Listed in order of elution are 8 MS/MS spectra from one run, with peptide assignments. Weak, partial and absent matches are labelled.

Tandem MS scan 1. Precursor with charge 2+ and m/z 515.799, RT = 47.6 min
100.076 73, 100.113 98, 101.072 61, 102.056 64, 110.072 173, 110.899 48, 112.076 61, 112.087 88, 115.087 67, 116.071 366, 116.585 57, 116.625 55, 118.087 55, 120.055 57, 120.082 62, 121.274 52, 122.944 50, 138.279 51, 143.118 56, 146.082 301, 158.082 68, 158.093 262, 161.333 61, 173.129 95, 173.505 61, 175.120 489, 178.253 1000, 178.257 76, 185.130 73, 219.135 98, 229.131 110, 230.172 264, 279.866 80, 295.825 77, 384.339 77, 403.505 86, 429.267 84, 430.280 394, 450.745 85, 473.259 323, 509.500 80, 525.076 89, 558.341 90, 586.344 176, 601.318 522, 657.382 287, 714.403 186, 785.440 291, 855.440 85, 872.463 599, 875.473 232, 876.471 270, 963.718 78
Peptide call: no confident match

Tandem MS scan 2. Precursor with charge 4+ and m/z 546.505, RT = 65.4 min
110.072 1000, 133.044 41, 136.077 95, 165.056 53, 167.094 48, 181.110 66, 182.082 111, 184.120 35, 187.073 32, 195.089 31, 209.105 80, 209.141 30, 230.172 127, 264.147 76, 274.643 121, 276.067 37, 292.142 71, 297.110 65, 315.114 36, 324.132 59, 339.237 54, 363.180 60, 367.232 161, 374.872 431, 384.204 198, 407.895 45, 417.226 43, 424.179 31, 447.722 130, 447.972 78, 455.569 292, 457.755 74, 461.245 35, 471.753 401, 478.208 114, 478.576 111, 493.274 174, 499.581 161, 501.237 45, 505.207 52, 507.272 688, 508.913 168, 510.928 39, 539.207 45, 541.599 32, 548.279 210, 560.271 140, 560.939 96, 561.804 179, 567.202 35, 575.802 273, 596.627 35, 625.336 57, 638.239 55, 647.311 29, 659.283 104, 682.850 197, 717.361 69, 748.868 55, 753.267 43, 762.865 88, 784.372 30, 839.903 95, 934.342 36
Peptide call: no reliable match

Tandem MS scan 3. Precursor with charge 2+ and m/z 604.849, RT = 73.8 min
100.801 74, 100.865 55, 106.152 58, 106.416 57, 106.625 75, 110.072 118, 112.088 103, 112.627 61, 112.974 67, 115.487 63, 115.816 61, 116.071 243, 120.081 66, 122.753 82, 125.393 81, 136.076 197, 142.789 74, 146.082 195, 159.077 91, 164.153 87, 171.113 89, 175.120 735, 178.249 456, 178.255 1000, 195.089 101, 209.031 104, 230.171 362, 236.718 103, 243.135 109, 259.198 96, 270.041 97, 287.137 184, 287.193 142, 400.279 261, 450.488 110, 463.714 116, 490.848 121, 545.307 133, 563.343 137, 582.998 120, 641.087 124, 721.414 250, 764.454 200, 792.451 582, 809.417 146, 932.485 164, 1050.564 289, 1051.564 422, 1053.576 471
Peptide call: [TMT6plex]-GIYTGALER
Estimated confidence: 90%
Elemental formula: C51[13C]4H90N13[15N]O16 | Share of listed intensity explained: 39%
Peak labels: 175.120 [y_1+], 545.307 [y_5+], 809.417 [y_7+], 287.193 [b_1+], 400.279 [b_2+], 563.343 [b_3+], 721.414 [b_5+], 792.451 [b_6+], 287.137 [y_2-NH3+], 259.198 [a_1+], 764.454 [a_6+], 112.088 [R-NH3 immonium], 136.076 [Y immonium], 230.171 [intact tag]

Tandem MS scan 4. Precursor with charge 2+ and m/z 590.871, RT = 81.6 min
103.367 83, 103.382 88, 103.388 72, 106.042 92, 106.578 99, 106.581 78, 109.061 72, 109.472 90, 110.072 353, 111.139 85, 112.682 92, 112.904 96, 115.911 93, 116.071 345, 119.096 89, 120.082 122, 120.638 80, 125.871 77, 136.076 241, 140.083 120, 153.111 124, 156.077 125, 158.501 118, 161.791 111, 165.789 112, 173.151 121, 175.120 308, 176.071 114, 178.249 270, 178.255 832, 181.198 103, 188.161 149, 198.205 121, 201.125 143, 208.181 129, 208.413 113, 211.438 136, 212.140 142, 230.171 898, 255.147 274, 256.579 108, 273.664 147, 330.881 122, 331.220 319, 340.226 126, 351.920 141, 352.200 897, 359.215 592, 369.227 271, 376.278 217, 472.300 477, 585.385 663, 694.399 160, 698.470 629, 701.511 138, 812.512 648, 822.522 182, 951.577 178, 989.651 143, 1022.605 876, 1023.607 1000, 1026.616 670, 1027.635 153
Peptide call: [TMT6plex]-EIILNPPR
Estimated confidence: 75%
Runners-up: none of these [25%]
Peak labels: 175.120 [y_1+], 369.227 [y_3+], 822.522 [y_7+], 359.215 [b_1+], 472.300 [b_2+], 585.385 [b_3+], 698.470 [b_4+], 812.512 [b_5+], 255.147 [y_2-NH3+], 352.200 [y_3-NH3+], 331.220 [a_1+], 230.171 [intact tag]

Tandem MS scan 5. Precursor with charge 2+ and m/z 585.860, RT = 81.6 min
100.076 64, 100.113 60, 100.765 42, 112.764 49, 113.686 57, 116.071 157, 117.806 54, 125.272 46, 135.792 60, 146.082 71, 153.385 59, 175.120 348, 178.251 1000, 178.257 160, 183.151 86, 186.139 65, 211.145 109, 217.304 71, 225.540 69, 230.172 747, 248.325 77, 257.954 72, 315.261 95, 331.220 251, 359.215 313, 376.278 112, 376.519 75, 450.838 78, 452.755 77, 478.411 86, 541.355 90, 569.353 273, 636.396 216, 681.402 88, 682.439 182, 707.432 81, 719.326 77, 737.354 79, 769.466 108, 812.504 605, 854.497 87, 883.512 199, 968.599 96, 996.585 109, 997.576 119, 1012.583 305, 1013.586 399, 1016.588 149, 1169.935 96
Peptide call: [TMT6plex]-EPLLSNIR
Estimated confidence: 80%
Runners-up: none of these [20%]
Peak labels: 175.120 [y_1+], 812.504 [y_7+], 359.215 [b_1+], 569.353 [b_3+], 682.439 [b_4+], 769.466 [b_5+], 883.512 [b_6+], 331.220 [a_1+], 541.355 [a_3+], 230.172 [intact tag]

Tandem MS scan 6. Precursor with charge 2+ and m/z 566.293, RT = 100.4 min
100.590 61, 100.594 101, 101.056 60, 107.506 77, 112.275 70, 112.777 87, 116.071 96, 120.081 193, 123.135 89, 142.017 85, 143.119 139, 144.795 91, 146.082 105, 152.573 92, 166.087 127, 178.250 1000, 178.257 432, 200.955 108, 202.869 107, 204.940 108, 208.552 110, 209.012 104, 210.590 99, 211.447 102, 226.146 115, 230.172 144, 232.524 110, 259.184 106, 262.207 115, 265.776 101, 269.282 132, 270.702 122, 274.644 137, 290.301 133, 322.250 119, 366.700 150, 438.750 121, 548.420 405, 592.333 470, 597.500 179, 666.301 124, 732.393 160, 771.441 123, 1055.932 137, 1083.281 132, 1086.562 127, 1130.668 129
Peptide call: no reliable match

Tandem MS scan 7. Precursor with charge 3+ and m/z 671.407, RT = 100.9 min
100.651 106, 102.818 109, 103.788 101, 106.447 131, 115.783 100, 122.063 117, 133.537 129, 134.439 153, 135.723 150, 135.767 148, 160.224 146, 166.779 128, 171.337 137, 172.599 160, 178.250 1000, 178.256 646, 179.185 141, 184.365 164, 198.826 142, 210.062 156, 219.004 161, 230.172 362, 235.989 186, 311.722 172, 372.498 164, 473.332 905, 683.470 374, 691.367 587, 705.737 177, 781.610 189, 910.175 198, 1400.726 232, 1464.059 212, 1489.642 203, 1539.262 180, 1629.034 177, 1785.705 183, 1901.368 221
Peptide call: not identified

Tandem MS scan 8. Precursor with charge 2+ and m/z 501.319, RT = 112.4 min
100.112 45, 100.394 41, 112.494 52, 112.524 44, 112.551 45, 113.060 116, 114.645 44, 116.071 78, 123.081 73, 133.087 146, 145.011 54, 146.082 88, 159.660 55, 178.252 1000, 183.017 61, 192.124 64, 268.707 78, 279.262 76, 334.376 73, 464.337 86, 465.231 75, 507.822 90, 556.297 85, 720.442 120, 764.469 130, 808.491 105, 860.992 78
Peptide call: none found

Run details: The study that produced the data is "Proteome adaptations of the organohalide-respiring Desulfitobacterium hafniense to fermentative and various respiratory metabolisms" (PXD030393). The sample was taken from Desulfitobacterium hafniense DCB-2. Cleaved with trypsin. Mass spectrometer Orbitrap Fusion Lumos, fragmentation HCD.